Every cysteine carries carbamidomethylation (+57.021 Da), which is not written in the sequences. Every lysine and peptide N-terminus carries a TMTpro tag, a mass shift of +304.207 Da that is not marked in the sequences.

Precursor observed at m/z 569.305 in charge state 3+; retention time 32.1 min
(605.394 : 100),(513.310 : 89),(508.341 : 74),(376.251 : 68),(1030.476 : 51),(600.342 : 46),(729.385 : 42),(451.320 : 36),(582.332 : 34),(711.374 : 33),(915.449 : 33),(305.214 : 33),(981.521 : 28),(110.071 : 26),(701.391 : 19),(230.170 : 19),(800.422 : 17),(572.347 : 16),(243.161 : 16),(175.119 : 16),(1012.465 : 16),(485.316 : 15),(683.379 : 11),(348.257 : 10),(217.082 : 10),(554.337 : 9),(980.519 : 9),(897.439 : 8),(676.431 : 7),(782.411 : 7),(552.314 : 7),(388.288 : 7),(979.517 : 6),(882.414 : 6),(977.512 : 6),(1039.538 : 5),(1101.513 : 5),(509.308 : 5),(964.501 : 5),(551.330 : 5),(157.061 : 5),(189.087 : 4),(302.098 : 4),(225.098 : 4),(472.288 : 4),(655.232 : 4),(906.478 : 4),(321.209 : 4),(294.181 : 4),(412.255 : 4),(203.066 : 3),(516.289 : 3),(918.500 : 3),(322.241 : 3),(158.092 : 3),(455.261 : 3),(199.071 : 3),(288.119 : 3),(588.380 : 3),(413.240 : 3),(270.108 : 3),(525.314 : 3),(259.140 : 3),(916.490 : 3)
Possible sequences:
  AHSEADDAPGK, probability 0.99
Modified residues: only the fixed ones | Formula: C60[13C]14H118N16[15N]4O25 | Theoretical neutral mass: 1704.8928 Da | Intensity explained: 79% | Cleavages seen: 10 of 10 | Taxon: Mus musculus
Peak assignments: {"imm(H)": 110.07, "int SE-CO": 189.09, "int SE-H2O": 199.07, "int SE": 217.08, "int HS": 225.10, "int SEA-H2O": 270.11, "int SEA": 288.12, "int ADD": 302.10, "whole tag": 305.21, "a_1": 348.26, "b_1": 376.25, "y_1": 451.32, "a_2": 485.32, "y_2": 508.34, "b_2": 513.31, "a_3": 572.35, "b_3-H2O": 582.33, "b_3": 600.34, "y_3": 605.39, "y_4": 676.43, "a_4": 701.39, "b_4-H2O": 711.37, "b_4": 729.39, "b_5-H2O": 782.41, "b_5": 800.42, "b_6-H2O": 897.44, "y_6": 906.48, "b_6": 915.45, "b_7-H2O": 1012.47, "b_7": 1030.48, "b_8": 1101.51}

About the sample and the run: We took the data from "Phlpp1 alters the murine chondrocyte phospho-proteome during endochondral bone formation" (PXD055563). The specimen is from Mus musculus. Protein cleavage by trypsin. Tandem mass spectra were obtained on Orbitrap Fusion Lumos.